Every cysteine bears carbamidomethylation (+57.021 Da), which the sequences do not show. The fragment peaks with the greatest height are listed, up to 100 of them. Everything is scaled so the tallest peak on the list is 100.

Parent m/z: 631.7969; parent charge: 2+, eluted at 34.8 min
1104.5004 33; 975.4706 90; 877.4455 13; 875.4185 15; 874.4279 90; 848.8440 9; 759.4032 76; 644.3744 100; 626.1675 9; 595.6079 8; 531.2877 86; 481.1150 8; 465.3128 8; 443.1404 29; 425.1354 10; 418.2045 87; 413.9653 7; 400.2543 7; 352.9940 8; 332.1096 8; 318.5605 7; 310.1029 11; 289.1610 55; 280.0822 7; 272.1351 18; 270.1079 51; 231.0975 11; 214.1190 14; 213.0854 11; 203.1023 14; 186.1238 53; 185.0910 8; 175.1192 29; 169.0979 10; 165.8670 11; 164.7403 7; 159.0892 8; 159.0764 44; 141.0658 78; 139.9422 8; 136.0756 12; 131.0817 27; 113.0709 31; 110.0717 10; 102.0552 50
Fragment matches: {"175.1192": "y1", "289.1610": "y2", "418.2045": "y3", "531.2877": "y4", "644.3744": "y5", "759.4032": "y6", "874.4279": "y7", "975.4706": "y8", "1104.5004": "y9", "159.0764": "b2", "272.1351": "y2-NH3", "141.0658": "b2-H2O", "270.1079": "b3-H2O", "131.0817": "a2", "203.1023": "int(TE-CO)", "213.0854": "int(TE-H2O)", "231.0975": "int(TE)", "332.1096": "int(TDD)", "102.0552": "immonium E"}
Candidates, best first: {"GTETDDLIENR": 0.99}
Theoretical neutral mass: 1261.5786 Da; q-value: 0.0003; Taxon: Bacillus amyloliquefaciens; Precursor neutral mass: 1261.579 Da; Order taken from the database: G1-T2

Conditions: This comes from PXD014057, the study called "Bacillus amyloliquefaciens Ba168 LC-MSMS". Origin (species): Bacillus amyloliquefaciens. Shotgun proteomic profiling of the secreted proteins of the biocontrol strain Bacillus amyloliquefaciens Ba168 to identify antimicrobial proteins active against apple blue mold (Penicillium expansum). A single culture supernatant protein sample was analysed; no comparative groups. The sample: strain: Ba168 (CGMCC 6462); material: culture supernatant proteins; medium: inorganic nitrogen medium (glucose, ammonium sulfate); time: 72 h; extract: ammonium sulfate precipitate, tryptic digest. Protein digestion was performed with trypsin. Instrument for these spectra: Q Exactive.